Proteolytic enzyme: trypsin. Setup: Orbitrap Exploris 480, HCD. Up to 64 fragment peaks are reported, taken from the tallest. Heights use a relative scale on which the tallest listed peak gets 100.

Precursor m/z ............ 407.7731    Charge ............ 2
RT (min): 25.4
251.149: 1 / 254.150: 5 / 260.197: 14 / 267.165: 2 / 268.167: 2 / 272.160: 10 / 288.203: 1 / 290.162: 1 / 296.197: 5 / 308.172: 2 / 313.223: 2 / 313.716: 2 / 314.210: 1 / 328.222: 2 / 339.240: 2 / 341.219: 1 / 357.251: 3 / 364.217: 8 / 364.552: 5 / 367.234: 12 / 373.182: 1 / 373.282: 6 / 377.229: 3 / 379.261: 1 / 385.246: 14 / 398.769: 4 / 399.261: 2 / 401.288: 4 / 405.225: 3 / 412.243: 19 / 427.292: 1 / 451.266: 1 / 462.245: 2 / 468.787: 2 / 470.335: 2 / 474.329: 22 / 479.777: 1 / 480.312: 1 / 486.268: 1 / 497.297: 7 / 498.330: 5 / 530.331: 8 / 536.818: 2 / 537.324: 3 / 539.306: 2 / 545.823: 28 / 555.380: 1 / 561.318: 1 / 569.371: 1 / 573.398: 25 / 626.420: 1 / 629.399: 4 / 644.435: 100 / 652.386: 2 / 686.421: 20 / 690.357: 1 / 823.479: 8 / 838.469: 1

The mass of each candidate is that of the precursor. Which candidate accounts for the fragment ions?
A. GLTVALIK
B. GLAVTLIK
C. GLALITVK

B
The counts of b and y ions that match are 5 for A, 7 for B and 4 for C.

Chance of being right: 99%
Peak annotations: 260.197 -> y2 | 373.282 -> y3 | 474.329 -> y4 | 573.398 -> y5 | 644.435 -> y6 | 379.261 -> y7²⁺ | 341.219 -> b4 | 626.420 -> y6-H2O | 313.716 -> y6-H2O²⁺ | 314.210 -> y6-NH3²⁺ | 313.223 -> a4 | 398.769 -> precursor-H2O²⁺ | 399.261 -> precursor-NH3²⁺ | 254.150 -> AVT-H2O internal | 272.160 -> AVT internal | 328.222 -> TLI internal | 385.246 -> LAVT internal | 427.292 -> VTLI internal
Another precursor seems to contribute: MPGLHGVELLR [z=3] - 288.203 -> y2 | 401.288 -> y3 | 530.331 -> y4 | 629.399 -> y5 | 686.421 -> y6 | 823.479 -> y7